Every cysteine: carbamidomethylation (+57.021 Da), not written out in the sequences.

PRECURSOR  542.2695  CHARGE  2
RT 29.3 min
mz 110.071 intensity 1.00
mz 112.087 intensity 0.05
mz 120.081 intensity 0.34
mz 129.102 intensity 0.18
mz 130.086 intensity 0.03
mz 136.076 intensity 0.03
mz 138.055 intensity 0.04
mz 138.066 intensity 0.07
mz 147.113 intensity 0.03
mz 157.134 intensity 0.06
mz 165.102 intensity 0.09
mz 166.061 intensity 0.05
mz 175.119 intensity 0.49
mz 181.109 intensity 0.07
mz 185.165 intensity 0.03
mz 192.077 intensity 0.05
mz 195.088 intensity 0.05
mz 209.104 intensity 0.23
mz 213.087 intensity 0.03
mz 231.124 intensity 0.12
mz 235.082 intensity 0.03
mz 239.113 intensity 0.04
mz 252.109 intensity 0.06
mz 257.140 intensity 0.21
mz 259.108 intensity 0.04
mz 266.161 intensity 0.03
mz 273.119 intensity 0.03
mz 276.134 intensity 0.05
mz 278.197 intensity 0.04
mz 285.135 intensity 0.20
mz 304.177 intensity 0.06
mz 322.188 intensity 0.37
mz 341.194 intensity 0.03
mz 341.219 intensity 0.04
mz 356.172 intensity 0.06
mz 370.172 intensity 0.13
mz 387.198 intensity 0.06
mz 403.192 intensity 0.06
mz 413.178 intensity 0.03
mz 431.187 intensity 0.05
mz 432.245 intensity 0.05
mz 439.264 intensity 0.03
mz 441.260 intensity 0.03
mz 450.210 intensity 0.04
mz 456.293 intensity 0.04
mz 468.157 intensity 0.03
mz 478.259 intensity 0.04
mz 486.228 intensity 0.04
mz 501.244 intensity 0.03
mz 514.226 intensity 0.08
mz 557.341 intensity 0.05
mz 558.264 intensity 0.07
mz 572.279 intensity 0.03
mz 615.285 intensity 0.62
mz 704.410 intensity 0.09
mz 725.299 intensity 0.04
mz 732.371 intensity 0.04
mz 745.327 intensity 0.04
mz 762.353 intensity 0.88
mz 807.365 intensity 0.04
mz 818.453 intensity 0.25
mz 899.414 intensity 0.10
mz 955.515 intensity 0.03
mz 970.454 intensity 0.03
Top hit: IAHFGGNPDR
Confidence: 0.99
Chemical formula: C47H70N16O14
Calculated mass: 1082.5257 Da
Precursor mass error: -1.2 ppm
Source protein: Cocaine esterase (CES2, O00748)
Location: 212-221
Taxon: Homo sapiens
Measured neutral mass: 1082.524 Da
Assignments: y1 +R 175.119 | y3 +PD 387.198 | y4 +N 501.244 | y5 +G 558.264 | y6 +G 615.285 | y7 +F 762.353 | y8 +H 899.414 | y8(2+) 450.210 | y9 +A 970.454 | b3 +IAH 322.188 | y2-NH3 273.119 | y3-NH3 370.172 | y7-NH3 745.327 | b3-H2O 304.177 | a2 157.134 | internal AH-CO 181.109 | internal AH 209.104 | internal PD 213.087 | internal HF-CO 257.140 | internal HF 285.135 | internal AHF 356.172 | imm H 110.071 | imm R-NH3 112.087 | imm F 120.081

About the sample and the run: Source species: Homo sapiens. Recorded for this sample: clinical group: histologically normal; time: adult; material: liver; extract: basic reversed-phase peptide fractionation; method: basic reversed-phase fractionation, LTQ Orbitrap Elite; fraction: 07. Fragmentation used: HCD.